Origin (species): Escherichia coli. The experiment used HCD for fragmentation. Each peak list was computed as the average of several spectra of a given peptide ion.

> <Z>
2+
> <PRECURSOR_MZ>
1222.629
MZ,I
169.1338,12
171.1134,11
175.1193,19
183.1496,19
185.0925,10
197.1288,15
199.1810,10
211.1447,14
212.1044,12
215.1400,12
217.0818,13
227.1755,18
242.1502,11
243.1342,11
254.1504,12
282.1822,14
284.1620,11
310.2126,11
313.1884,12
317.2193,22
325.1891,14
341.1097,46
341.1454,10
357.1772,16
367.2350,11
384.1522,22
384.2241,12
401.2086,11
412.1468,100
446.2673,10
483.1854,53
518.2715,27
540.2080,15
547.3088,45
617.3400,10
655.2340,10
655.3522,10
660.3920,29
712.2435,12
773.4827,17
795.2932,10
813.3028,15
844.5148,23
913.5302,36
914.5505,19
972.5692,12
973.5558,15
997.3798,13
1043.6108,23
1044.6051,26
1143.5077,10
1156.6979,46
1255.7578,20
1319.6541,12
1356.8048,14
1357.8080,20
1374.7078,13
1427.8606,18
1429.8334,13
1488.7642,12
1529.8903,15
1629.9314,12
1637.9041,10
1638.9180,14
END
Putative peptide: (ac)-ANDAAGDGTTTATVLAQAIITEGLK
Confidence in the match: confident
Alternative assignments: -
Mods: acetylation on the N-terminus
Calculated mass: 2443.2442 Da
Share of listed intensity explained: 32%
Bonds covered: 13 of 24
Protein: Chaperonin GroEL (groEL, P0A6F5)
Peak identities:
317.22: y3
446.27: y4
547.31: y5
660.39: y6
773.48: y7
844.51: y8
972.57: y9
1043.61: y10
1156.70: y11
1255.76: y12
1356.80: y13
1427.86: y14
1629.93: y16
313.19: internal-LAQ
384.22: internal-LAQA
401.21: internal-ITEG
1044.61: y10 M+1
1357.81: y13 M+1